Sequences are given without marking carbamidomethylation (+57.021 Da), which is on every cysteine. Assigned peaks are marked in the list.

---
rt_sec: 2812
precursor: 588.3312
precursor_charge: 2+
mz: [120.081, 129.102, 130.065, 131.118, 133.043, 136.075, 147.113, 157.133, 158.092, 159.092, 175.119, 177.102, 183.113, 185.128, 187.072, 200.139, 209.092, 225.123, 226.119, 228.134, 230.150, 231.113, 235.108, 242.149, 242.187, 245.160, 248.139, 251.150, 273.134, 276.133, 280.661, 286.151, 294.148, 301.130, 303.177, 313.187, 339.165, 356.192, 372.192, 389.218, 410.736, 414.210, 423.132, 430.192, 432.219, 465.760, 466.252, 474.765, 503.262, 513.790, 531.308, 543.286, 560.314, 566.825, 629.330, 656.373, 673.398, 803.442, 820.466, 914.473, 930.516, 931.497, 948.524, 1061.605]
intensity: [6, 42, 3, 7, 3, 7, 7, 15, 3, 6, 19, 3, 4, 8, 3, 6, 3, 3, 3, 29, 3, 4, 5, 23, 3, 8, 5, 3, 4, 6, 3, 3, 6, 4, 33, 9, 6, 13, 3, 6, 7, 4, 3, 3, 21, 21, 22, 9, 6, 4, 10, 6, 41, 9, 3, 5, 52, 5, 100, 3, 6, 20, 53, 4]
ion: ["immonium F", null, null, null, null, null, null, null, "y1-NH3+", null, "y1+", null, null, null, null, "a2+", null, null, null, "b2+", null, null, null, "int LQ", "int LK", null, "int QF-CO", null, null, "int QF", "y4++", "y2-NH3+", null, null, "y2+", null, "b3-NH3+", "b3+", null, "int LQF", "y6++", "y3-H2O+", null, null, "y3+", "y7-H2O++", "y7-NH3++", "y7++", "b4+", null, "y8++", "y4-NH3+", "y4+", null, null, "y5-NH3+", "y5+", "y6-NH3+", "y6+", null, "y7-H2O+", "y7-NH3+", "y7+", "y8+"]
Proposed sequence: (+43.01)-ALQFLKEQR (99%)
Modified residues: carbamylation on the N-terminus
Calculated mass: 1174.6459 Da
Precursor mass error: +1.7 ppm
Share of listed intensity explained: 74%
Order not shown by the fragments: none

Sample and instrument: Biological source: Homo sapiens. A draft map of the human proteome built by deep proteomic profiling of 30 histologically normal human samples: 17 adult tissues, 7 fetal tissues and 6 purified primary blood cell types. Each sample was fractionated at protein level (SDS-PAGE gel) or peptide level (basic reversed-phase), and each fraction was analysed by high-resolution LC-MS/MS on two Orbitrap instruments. Recorded for this sample: clinical group: histologically normal; time: fetal; material: testis; extract: basic reversed-phase peptide fractionation; method: basic reversed-phase fractionation, LTQ Orbitrap Elite; fraction: 26. The peptides come from proteins digested with trypsin. Ions fragmented via HCD.